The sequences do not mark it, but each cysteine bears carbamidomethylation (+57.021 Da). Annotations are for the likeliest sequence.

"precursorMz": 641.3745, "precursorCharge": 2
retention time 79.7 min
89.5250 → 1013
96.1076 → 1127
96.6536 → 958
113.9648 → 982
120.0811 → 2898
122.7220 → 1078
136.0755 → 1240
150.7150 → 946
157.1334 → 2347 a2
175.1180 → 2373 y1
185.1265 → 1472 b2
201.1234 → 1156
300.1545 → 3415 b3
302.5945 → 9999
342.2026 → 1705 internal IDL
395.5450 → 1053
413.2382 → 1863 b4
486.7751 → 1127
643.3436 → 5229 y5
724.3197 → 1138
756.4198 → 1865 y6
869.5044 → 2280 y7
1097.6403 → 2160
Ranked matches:
1. AIDLLLPELER | 0.99
Chemical formula: C58H100N14O18 | Calculated monoisotopic mass: 1280.7340 Da | Precursor mass error: +0.3 ppm | Intensity explained: 46% | Cleavages seen: 6 of 10 | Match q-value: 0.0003 | Protein: eIF-2-alpha kinase activator GCN1 (ASPBRDRAFT_344574, A0A1L9U713) | Position in protein: 1791-1801 | Organism: Aspergillus brasiliensis | Observed mass: 1280.734 Da | Order not fixed by the main ion series: A1-I2, P7-E10

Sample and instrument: The sample material stems from Aspergillus brasiliensis CBS 101740. Sample conditions: strain: CBS 101740; material: conidia; treatment: untreated control; dose: 0 J/cm2. Digest: trypsin. Mass spectrometer: Q Exactive HF.